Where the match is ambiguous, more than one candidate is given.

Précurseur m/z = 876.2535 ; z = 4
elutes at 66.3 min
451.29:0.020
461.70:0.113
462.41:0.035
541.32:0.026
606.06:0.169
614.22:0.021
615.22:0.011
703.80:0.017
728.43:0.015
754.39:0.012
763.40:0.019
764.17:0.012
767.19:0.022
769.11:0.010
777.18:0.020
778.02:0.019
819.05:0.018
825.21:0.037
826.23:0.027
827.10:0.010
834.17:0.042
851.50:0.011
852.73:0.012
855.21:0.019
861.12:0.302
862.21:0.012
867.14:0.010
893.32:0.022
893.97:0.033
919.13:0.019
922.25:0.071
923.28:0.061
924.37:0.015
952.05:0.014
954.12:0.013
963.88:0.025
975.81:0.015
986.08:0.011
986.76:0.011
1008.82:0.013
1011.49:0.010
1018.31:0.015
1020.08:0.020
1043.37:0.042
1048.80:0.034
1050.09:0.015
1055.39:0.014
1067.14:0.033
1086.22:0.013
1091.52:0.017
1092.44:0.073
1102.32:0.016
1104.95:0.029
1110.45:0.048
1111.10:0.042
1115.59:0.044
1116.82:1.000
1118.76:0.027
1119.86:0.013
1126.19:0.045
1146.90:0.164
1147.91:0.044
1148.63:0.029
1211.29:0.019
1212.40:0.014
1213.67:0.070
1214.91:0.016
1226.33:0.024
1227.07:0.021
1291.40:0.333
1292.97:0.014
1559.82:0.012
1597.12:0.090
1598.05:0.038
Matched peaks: 461.70 (y5^2); 541.32 (b5^2); 606.06 (b6^2); 614.22 (y2); 615.22 (y2+i); 834.17 (b10^2); 861.12 (b18^3 or y12-H2O^2); 1048.80 (y15^2); 1146.90 (y17^2); 1226.33 (b17^2)
Candidates:
1) (tmtpro)-AATTK(tmtpro)EPVFIPRPGITYEPPNYK(tmtpro) 99%
PTMs: a TMTpro tag on the N-terminus, a TMTpro tag on K5 and a TMTpro tag on K23
Molecular formula: C145[13C]21H260N32[15N]6O43
Calculated monoisotopic mass: 3500.9853 Da
Mass error: -0.1 ppm
Cleavages seen: 7 of 22
Source protein: Myosin-binding protein C, cardiac-type (MYBPC3, Q14896)
Location: 1151-1173
Measured neutral mass: 3500.985 Da

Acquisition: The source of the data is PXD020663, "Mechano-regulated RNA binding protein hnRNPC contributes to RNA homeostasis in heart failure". Biological source: Homo sapiens. Cleaved with trypsin. Setup: Orbitrap Fusion Lumos, CID. Fragments were measured at unit resolution, so match them within 0.5 m/z.